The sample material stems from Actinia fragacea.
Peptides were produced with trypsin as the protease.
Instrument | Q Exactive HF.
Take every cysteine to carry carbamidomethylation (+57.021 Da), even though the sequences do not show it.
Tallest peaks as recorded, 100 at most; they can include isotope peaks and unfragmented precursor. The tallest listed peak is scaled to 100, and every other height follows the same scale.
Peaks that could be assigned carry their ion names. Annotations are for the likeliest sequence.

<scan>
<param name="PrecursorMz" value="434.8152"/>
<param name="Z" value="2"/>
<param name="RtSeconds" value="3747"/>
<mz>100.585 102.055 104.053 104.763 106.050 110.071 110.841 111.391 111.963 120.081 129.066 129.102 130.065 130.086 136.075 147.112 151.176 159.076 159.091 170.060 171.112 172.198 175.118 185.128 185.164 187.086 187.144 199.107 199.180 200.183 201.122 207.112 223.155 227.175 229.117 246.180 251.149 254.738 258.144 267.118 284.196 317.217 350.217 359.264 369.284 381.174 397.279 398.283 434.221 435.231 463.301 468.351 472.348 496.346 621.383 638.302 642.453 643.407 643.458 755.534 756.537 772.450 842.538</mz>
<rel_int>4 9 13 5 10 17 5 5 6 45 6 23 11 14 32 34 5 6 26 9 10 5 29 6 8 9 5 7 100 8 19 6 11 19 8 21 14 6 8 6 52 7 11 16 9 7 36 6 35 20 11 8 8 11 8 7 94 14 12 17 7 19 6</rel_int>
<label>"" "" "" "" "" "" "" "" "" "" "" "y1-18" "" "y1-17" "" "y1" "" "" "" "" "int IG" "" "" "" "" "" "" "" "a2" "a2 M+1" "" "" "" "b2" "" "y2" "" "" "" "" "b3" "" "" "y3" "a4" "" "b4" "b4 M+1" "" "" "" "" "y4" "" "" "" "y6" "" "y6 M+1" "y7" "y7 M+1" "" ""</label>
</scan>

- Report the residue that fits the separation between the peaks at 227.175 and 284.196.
  The distance between the peaks is 57.021, which fits the residue mass of glycine (G), 57.021.

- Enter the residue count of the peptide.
  Residue count: 8.

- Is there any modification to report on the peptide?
  No, there is none to report.

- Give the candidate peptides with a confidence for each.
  {"IIGLLLVK": 0.99}